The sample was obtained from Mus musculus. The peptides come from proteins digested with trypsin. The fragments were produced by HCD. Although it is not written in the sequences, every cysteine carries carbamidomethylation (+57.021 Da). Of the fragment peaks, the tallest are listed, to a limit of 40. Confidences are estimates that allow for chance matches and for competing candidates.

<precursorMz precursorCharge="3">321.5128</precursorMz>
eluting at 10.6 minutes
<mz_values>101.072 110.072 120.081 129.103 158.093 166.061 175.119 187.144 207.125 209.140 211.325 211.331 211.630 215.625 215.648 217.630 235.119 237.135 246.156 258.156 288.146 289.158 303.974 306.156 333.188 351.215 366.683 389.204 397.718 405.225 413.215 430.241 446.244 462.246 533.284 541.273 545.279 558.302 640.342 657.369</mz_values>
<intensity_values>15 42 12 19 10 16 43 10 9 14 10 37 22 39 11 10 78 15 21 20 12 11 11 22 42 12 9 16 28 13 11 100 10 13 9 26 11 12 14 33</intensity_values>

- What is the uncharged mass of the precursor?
  961.517 Da, calculated as (m/z − 1.00728) × 3.

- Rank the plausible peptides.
  APHVQPSAR (99%)

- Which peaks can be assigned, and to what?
  m/z 175.119: y_1
m/z 246.156: y_2
m/z 333.188: y_3
m/z 430.241: y_4
m/z 215.625: y_4^2
m/z 558.302: y_5
m/z 657.369: y_6
m/z 397.718: y_7^2
m/z 446.244: y_8^2
m/z 306.156: b_3
m/z 405.225: b_4
m/z 533.284: b_5
m/z 158.093: y_1-NH3
m/z 413.215: y_4-NH3
m/z 541.273: y_5-NH3
m/z 640.342: y_6-NH3
m/z 389.204: y_7-NH3^2
m/z 288.146: b_3-H2O
m/z 207.125: internal-PH-CO
m/z 209.140: internal-HV-CO
m/z 235.119: internal-PH
m/z 237.135: internal-HV
m/z 462.246: internal-PHVQ
m/z 101.072: Imm-Q
m/z 110.072: Imm-H

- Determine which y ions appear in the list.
  y1, y2, y3, y4, y5, y6, y7 and y8.

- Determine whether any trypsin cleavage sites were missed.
  There are none.